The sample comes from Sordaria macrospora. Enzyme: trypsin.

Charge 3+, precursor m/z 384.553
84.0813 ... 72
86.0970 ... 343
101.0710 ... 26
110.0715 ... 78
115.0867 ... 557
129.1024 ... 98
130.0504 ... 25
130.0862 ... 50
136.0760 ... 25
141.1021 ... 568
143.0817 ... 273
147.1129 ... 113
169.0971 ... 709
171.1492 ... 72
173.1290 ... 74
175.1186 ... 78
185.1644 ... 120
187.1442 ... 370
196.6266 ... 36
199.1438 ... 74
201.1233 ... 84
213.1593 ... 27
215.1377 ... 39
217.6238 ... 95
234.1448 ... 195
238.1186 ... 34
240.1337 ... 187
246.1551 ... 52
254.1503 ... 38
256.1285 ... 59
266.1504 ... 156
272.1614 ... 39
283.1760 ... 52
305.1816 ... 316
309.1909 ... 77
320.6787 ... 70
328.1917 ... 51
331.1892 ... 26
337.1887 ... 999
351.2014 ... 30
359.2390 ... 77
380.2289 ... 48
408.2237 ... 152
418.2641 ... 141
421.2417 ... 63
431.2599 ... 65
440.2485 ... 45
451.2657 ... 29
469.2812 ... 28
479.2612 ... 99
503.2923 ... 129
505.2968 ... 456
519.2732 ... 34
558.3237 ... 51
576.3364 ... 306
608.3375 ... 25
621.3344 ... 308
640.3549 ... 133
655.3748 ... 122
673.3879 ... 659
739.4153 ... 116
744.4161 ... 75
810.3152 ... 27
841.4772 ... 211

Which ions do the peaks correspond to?
  147.1129 y1
  234.1448 y2
  305.1816 y3
  418.2641 y4
  505.2968 y5
  576.3364 y6
  673.3879 y7
  841.4772 y9
  421.2417 y9++
  143.0817 b2
  240.1337 b3
  408.2237 b5
  479.2612 b6
  129.1024 y1-H2O
  130.0862 y1-NH3
  201.1233 y4-NH3++
  558.3237 y6-H2O
  655.3748 y7-H2O
  328.1917 y7-H2O++
  115.0867 a2
  380.2289 a5
  451.2657 a6
  141.1021 internal AP-CO
  169.0971 internal AP
  238.1186 internal PAS-H2O
  254.1503 internal ASL-H2O
  256.1285 internal PAS
  266.1504 internal PAP
  272.1614 internal ASL
  337.1887 internal APAP
  440.2485 internal PASLA
  84.0813 K-NH3 immonium
  86.0970 L/I immonium

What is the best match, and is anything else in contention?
{"AAPAPAPASLASK": "near certain"}